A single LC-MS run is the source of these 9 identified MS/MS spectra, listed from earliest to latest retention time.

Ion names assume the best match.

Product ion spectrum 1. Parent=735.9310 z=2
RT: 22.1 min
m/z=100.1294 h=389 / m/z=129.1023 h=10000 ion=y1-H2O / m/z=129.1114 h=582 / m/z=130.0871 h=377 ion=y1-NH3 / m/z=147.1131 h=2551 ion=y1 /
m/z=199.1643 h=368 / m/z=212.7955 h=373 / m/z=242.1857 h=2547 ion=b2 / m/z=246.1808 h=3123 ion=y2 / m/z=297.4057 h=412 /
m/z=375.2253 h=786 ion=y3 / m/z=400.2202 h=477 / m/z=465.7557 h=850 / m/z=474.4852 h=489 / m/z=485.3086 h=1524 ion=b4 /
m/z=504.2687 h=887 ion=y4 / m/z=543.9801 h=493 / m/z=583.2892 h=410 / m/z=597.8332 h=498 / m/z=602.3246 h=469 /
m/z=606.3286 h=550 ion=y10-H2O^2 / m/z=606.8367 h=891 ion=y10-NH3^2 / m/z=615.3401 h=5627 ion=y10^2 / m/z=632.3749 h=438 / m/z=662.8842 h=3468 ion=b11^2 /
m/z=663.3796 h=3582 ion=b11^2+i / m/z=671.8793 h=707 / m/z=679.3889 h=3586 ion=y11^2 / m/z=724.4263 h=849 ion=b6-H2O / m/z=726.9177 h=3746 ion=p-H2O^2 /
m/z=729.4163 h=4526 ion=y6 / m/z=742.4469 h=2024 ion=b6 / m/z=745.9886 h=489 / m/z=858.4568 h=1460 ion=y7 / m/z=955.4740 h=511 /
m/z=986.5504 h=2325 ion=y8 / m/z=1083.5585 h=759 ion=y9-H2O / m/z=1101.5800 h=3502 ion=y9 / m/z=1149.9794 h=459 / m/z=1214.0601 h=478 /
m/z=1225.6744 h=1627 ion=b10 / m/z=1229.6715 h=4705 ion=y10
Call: IKKDKEPKEEVK
Reliability: confident, 99%

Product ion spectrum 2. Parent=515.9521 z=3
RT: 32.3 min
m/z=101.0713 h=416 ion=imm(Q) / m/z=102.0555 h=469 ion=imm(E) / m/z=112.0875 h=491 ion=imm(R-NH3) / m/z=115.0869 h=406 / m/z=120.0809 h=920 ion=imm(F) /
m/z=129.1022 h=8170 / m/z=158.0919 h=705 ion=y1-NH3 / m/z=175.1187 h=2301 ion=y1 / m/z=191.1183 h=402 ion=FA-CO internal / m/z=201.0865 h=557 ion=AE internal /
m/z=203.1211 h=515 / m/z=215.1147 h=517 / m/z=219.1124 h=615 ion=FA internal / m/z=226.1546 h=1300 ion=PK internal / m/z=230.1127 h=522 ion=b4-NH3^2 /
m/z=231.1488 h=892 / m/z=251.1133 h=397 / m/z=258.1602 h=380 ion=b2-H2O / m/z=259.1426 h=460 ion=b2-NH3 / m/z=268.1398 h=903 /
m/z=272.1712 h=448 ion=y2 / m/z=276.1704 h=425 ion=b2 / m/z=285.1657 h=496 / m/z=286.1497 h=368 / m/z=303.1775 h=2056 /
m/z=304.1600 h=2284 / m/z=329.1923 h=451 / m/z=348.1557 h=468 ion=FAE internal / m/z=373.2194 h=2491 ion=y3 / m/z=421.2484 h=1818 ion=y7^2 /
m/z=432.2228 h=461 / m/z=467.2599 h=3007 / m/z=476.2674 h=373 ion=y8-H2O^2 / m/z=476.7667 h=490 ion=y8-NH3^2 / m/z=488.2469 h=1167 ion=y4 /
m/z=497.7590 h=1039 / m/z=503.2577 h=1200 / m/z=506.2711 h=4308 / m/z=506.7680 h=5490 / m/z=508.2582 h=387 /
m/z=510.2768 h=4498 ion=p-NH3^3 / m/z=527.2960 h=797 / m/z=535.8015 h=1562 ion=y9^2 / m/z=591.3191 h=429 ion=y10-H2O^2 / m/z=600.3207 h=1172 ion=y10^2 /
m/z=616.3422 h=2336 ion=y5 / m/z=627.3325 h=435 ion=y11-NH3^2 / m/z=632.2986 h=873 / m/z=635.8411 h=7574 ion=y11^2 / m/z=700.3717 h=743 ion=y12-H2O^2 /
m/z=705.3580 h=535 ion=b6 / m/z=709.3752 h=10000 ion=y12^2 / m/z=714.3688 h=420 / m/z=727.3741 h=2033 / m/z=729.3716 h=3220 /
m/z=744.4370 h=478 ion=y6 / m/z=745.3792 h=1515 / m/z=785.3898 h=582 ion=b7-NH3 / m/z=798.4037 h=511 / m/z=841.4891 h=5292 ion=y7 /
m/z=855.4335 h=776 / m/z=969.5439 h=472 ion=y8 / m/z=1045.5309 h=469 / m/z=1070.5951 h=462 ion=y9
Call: KFAETQPKKDTPR
Reliability: confident, 99%

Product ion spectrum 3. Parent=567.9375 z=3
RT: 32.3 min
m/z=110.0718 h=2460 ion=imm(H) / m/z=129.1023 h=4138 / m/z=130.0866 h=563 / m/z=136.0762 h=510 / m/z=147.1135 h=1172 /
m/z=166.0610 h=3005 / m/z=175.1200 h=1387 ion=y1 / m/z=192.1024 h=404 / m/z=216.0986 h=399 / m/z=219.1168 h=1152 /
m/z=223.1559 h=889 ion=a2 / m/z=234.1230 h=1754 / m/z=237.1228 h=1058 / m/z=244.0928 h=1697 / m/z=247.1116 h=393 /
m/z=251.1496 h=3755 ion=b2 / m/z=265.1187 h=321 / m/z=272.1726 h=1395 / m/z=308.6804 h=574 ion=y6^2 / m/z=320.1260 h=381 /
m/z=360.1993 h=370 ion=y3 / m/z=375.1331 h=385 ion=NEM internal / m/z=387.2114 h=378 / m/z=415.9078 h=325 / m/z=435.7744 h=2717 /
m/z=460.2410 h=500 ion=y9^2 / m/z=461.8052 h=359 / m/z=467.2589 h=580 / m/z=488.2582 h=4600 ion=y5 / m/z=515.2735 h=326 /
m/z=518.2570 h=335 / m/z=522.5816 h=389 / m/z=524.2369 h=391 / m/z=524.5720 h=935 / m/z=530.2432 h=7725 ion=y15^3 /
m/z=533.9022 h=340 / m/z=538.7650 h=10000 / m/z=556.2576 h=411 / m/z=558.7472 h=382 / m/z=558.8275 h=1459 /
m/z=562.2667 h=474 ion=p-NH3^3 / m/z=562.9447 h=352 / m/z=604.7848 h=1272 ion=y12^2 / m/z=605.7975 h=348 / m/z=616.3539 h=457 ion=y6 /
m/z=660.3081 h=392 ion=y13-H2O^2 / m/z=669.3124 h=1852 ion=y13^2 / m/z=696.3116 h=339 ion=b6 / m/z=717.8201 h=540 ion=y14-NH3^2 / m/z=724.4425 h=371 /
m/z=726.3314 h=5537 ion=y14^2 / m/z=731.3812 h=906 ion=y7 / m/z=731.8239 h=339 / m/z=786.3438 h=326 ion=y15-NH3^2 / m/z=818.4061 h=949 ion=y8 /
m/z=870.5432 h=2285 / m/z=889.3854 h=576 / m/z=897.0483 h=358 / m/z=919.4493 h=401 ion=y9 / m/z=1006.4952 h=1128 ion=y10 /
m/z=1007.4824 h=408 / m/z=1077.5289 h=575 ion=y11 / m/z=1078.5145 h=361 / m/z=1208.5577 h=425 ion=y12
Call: IHNEMASTSDKGAQGR
Reliability: confident, 99%

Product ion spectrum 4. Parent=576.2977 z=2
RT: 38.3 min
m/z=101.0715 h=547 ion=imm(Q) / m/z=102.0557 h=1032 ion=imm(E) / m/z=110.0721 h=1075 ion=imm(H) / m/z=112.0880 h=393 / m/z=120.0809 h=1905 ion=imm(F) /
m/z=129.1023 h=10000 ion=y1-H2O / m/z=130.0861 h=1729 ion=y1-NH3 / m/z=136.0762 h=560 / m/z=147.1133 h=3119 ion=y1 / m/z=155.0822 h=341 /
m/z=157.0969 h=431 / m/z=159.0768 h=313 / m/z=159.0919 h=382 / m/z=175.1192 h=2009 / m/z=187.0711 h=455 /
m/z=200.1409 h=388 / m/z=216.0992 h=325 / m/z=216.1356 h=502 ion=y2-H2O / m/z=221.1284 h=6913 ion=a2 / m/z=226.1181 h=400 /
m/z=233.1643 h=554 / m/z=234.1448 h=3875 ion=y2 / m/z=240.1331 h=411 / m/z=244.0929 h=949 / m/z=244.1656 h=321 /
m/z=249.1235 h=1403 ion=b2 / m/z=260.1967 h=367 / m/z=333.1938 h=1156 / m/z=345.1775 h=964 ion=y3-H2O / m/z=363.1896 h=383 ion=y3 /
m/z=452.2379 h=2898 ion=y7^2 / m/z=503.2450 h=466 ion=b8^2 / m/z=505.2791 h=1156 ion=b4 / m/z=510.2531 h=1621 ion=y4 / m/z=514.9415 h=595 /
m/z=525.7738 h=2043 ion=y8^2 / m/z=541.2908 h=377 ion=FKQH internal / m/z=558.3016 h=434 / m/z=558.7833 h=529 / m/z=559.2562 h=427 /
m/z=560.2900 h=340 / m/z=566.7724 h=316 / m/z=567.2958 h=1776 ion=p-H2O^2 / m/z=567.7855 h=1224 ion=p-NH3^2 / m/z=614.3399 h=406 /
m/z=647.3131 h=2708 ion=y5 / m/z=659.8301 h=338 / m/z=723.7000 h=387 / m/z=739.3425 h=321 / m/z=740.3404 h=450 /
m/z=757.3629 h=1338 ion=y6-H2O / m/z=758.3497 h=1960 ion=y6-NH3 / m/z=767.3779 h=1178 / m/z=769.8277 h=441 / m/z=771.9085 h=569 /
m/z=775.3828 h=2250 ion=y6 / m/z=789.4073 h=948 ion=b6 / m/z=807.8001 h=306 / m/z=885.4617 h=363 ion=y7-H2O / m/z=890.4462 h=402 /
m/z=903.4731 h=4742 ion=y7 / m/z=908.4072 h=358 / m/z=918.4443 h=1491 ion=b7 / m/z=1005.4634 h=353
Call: TFKQHFESK
Reliability: confident, 99%

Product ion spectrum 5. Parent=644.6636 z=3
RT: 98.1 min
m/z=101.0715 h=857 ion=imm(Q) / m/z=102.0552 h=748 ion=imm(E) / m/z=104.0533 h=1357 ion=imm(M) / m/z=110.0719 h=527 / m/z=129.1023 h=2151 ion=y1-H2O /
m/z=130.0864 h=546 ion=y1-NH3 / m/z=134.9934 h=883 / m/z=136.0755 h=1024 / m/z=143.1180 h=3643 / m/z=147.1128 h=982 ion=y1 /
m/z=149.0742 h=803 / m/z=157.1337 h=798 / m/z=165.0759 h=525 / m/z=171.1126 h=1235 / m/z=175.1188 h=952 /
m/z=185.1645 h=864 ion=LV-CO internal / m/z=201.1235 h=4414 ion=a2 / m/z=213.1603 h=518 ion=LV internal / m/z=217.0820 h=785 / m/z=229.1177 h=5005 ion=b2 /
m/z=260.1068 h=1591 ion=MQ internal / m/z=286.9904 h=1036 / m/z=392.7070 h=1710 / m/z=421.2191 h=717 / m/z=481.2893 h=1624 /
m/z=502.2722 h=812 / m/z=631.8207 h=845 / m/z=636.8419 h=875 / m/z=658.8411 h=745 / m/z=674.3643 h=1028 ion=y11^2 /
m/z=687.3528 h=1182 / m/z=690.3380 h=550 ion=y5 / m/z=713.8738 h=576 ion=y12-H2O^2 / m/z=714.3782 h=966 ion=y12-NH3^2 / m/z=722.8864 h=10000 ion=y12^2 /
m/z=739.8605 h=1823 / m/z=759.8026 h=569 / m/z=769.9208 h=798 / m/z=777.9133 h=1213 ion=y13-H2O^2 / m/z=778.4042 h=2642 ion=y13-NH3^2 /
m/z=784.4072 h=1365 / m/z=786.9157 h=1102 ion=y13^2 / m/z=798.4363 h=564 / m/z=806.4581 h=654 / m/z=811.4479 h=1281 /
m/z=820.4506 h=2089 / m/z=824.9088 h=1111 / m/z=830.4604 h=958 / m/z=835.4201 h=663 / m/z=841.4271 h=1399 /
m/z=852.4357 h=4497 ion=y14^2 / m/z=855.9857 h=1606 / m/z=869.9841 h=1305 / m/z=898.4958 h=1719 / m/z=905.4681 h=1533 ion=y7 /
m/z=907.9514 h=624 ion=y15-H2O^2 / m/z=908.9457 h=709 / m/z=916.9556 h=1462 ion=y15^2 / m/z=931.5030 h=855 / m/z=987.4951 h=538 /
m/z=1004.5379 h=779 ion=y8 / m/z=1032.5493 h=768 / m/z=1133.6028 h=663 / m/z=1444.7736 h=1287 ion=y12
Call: VEMQPTELVSKEREEK
Reliability: confident, 99%

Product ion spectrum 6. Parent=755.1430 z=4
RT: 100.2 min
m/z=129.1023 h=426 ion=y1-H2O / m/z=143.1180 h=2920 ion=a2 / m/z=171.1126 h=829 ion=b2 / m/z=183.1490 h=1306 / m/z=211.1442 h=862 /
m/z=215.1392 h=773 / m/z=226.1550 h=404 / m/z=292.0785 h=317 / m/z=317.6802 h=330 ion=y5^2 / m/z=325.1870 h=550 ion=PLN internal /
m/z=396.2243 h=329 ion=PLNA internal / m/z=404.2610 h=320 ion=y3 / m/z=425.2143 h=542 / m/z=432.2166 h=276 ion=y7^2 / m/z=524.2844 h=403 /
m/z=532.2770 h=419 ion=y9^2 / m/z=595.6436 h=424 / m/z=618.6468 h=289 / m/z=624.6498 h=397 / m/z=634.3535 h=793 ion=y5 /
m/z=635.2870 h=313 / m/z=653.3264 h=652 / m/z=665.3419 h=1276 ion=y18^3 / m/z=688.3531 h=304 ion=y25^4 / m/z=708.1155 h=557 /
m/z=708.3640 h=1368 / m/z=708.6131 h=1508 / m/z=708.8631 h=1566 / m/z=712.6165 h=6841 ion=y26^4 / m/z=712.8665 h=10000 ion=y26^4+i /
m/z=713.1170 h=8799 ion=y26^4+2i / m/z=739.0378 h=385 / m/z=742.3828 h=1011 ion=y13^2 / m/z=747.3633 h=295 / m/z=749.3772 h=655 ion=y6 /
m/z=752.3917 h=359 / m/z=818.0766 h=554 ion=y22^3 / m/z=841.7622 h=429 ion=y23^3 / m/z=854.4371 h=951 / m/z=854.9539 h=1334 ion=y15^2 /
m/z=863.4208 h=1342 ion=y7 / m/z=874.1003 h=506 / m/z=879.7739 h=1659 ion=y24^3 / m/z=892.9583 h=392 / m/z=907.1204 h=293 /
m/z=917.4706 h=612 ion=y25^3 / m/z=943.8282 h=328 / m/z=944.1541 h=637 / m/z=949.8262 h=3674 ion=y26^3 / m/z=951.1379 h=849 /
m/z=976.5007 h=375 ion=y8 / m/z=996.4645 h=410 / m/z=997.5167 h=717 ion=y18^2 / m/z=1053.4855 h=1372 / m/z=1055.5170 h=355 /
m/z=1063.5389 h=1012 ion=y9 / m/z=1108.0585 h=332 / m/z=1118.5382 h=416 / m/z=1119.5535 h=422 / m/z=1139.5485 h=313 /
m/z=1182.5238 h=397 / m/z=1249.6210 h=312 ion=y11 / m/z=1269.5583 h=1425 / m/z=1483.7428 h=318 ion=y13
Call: AVPLNASKQDGPMPKPHSVSLNDTETRK
Reliability: confident, 99%

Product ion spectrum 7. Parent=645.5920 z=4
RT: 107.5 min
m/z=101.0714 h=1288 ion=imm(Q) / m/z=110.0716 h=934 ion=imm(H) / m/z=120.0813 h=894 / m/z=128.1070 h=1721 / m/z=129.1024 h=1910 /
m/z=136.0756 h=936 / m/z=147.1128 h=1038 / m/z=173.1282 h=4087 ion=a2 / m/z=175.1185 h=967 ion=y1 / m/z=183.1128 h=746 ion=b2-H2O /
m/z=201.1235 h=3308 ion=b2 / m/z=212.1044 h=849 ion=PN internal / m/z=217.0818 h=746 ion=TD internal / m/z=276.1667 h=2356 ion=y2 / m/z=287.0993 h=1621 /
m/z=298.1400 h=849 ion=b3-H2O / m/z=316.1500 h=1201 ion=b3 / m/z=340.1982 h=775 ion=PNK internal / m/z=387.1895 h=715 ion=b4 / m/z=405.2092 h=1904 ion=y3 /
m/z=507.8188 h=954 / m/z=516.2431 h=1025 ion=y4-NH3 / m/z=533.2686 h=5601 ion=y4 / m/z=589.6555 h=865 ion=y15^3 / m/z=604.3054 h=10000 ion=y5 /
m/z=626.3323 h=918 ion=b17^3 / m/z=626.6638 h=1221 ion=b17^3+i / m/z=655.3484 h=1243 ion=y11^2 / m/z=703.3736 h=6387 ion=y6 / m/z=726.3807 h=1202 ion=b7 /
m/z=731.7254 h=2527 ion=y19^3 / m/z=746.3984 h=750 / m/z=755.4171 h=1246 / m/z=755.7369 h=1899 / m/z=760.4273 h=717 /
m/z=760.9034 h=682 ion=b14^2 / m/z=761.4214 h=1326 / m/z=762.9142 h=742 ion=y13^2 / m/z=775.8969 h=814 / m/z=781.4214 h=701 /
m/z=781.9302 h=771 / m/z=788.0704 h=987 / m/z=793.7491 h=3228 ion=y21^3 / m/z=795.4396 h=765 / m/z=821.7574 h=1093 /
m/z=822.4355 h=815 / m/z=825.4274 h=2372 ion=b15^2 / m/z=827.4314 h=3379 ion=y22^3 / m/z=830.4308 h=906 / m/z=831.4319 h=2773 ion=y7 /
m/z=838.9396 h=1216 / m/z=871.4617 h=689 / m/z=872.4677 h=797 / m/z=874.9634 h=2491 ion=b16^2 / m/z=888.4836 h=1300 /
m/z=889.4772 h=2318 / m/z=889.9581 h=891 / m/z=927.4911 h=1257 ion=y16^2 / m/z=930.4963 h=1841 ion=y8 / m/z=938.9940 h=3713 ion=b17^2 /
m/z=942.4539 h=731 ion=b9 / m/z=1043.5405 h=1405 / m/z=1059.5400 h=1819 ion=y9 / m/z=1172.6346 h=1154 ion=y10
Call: VTDAPNKSEISKHIEVQVAQETR
Reliability: confident, 99%

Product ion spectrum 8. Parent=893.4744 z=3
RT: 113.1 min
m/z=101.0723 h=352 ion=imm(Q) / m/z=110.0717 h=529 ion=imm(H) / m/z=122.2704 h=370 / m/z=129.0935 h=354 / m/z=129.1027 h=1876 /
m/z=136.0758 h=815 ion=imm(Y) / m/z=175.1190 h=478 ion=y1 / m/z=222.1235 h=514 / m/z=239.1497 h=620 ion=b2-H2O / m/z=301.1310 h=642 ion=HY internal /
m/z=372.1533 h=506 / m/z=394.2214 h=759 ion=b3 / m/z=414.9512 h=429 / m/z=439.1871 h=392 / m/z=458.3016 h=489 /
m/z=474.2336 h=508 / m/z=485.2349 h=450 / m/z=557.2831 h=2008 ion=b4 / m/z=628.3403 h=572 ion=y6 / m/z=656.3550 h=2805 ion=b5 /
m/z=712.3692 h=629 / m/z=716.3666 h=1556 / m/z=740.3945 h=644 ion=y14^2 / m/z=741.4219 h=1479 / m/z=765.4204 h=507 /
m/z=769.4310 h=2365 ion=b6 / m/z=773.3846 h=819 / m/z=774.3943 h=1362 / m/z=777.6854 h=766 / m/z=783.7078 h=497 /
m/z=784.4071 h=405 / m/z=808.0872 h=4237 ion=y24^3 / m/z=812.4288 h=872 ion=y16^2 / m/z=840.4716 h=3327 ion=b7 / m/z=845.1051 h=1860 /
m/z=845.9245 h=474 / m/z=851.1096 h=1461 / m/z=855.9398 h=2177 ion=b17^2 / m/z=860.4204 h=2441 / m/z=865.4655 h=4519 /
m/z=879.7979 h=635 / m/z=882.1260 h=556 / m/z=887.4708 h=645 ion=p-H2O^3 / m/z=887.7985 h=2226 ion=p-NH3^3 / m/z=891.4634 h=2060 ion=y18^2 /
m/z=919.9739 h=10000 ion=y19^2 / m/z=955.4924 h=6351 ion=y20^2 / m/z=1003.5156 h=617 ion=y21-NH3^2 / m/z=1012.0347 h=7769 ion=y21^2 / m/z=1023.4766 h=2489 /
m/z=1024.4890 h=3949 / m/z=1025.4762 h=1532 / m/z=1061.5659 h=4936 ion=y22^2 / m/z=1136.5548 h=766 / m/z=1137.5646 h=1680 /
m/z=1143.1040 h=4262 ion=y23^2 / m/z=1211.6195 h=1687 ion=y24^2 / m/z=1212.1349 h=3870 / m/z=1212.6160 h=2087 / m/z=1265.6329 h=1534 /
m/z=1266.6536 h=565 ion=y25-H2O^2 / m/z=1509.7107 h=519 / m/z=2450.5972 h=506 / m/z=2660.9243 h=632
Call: KQHYVLAGASGSPGEEVAIRPSTAPR
Reliability: fairly confident, 90%

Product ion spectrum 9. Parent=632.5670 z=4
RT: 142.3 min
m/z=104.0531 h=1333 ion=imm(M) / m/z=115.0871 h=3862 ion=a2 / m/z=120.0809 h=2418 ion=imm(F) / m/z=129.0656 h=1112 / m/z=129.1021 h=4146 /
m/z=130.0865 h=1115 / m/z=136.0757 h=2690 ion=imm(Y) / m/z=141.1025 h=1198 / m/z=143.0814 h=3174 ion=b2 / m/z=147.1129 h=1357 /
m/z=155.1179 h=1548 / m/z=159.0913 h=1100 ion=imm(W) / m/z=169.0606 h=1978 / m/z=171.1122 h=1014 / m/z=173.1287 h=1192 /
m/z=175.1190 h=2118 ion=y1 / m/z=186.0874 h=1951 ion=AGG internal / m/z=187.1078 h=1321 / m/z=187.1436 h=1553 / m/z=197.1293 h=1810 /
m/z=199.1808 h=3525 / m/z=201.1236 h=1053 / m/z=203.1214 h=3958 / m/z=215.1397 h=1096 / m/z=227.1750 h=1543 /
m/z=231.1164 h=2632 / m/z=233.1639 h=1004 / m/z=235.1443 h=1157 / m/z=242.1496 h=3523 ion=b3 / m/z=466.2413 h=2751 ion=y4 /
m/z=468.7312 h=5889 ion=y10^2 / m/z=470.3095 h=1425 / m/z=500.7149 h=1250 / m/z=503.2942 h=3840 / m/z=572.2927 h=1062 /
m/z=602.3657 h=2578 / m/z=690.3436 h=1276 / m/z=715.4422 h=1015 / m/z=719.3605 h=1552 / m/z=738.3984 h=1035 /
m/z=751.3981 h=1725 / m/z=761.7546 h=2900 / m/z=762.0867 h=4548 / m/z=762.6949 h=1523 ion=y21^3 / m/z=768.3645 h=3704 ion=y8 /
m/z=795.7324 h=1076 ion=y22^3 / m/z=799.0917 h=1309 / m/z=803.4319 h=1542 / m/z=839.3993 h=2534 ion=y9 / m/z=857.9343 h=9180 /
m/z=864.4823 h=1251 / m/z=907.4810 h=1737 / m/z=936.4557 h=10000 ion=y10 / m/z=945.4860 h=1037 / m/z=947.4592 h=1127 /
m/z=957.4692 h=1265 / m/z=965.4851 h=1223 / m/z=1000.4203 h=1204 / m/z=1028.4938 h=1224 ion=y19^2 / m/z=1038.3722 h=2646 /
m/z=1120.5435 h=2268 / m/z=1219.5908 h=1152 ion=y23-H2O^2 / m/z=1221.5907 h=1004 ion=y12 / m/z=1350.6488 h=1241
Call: AAVMVYDDANKKWVPAGGSTGFSR
Reliability: fairly confident, 90%

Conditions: This one is from Homo sapiens. Recorded for this sample: strain: HCC1143; material: cells; extract: HLA class I bound peptides (immunoprecipitation); method: Q Exactive. Dissociation method: HCD.